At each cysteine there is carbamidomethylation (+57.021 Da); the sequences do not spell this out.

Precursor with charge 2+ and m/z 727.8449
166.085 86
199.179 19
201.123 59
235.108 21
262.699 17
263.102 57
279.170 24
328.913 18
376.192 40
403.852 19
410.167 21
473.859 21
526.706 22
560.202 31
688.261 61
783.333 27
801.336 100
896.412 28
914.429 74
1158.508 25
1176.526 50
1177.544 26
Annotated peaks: 166.085 is y1, 279.170 is y2, 688.261 is b7, 801.336 is b8, 914.429 is b9, 1176.526 is b11, 376.192 is y3-H2O, 410.167 is b5-H2O, 783.333 is b8-H2O, 896.412 is b9-H2O, 1158.508 is b11-H2O, 235.108 is int. FD-CO, 263.102 is int. FD, 560.202 is int. PSDME
Best candidate: AGPSDMELLFDIF
Match confidence: fairly high
Also possible: none
Share of listed intensity explained: 76% | Bonds covered: 5 of 12 | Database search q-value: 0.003 | Precursor neutral mass: 1453.675 Da | Specificity: one end was not made by the enzyme | Stretches of unproven order: A1-E7, F10-D11

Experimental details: The analysed material came from Cricetulus griseus. For digestion, trypsin was used. Spectra were acquired by HCD fragmentation; the instrument was Orbitrap Eclipse.